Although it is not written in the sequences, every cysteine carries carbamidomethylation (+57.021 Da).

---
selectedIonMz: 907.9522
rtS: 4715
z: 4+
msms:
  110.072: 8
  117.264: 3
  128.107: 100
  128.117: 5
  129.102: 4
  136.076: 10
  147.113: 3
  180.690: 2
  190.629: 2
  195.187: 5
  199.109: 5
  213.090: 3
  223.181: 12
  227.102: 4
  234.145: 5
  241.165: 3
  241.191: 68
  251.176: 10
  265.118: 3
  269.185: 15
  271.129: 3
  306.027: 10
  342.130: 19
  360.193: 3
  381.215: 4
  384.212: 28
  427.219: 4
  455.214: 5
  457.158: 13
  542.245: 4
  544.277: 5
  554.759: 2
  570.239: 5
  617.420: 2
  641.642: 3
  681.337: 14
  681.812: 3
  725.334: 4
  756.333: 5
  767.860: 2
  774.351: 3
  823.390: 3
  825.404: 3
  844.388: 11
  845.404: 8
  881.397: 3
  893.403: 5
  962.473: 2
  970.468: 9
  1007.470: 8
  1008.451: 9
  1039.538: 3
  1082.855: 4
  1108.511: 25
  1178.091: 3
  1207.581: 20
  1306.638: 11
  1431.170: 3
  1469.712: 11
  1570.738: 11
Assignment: (+42.01)-LLDPEDISVDHPDEKSIITYVVTYYHYFSK [high, 85%]; or none of these [very low, 15%]
Elemental formula: C169H246N36O53; Monoisotopic mass: 3627.7661 Da; Mass error: +3.7 ppm; Share of listed intensity explained: 75%; Source protein: Spectrin beta chain, non-erythrocytic 1 (SPTBN1, Q01082); Protein positions: 250-279; Order taken from the database: L1-L2, P4-D6, I7-T19
Peak labels: 110.072: imm. H, 128.107: a1, 129.102: y1-18, 136.076: imm. Y, 147.113: y1, 199.109: int(PE-28), 227.102: int(PE), 234.145: y2, 241.191: a2, 251.176: b2-18, 265.118: int(TY), 269.185: b2, 342.130: int(DPE), 381.215: y3, 384.212: b3, 455.214: int(LDPE), 457.158: int(DPED), 542.245: int(PEDIS), 544.277: y4, 554.759: y8^2+, 681.337: y5, 725.334: b6, 844.388: y6, 1007.470: y7, 1108.511: y8, 1207.581: y9, 1306.638: y10, 1469.712: y11

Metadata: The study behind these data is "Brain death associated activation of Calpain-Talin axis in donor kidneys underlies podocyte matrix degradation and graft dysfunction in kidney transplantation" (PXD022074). Biological source: Homo sapiens. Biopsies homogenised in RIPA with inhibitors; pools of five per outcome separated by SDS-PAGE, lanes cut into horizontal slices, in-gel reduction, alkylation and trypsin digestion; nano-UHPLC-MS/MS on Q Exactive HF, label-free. Conditions of this sample: run type: fraction series; material: kidney cortex biopsy, pooled; fraction: gel slice 04. Enzyme used for proteolysis: trypsin. The instrument used was Q Exactive HF.